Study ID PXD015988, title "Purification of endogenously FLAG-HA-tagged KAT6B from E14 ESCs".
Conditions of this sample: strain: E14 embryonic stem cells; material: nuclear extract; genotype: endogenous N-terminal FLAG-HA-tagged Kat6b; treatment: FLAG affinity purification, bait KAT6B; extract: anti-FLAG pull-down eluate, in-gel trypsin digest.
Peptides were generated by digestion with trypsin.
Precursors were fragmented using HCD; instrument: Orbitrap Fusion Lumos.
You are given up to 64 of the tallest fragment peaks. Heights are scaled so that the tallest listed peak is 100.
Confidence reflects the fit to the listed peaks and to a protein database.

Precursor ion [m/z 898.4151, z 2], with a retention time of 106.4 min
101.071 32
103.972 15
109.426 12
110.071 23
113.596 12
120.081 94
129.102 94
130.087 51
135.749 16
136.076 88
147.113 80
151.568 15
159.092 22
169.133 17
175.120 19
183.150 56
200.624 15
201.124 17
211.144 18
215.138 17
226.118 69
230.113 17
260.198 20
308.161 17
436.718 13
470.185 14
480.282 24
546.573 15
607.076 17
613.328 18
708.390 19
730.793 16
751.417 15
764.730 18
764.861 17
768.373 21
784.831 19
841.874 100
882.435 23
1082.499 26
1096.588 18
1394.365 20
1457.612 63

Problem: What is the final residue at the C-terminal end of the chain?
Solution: K, lysine.

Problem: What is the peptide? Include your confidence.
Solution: LPQEDMC[+57.0215]DVVEGYIK
Confidence: 99%

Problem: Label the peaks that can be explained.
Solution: Imm-Q (101.071); y1-H2O (129.102); y1-NH3 (130.087); Imm-Y (136.076); y1 (147.113); a2 (183.150); b2 (211.144); internal PQ (226.118); y2 (260.198); internal PQED (470.185); y4 (480.282); y6 (708.390); y13-NH3^2 (784.831); y14^2 (841.874); y12 (1457.612)